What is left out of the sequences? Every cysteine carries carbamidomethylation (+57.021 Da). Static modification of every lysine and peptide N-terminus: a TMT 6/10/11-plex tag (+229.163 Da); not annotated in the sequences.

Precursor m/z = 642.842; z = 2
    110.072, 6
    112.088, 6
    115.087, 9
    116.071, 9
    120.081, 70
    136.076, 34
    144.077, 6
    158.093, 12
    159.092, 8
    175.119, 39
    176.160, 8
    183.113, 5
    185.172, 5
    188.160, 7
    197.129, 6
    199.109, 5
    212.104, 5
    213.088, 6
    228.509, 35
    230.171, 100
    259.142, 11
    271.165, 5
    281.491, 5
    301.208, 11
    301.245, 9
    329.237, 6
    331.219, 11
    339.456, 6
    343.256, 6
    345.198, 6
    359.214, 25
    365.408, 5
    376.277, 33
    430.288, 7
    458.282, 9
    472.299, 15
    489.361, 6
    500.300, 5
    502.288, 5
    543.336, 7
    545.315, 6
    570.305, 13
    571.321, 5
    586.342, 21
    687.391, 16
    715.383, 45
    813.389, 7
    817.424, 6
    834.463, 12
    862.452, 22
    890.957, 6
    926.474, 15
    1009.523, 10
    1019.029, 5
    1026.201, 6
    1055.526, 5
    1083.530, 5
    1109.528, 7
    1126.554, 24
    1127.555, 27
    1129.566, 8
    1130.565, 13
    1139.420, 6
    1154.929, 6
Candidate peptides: {"ELNEFFTR": 0.99}
Calculated mass: 1283.6713 Da
Backbone bonds with an ion: 7 of 7
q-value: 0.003
Protein's organism: Saccharomyces cerevisiae
Order not fixed by the main ion series: none
Identified fragments:
imm. R-17: 112.088
imm. F: 120.081
y1-17: 158.093
y1: 175.119
whole tag: 230.171
y2-17: 259.142
a1: 331.219
b1: 359.214
b2: 472.299
y4: 570.305
b3: 586.342
a4: 687.391
b4: 715.383
y6: 813.389
a5: 834.463
b5: 862.452
y7: 926.474
b6: 1009.523

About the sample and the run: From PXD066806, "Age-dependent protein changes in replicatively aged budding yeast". Sample from Saccharomyces cerevisiae. Conditions of this sample: strain: BY4743 (diploid); material: isolated nuclei. The digestion used trypsin. What were the spectra measured on? Q Exactive.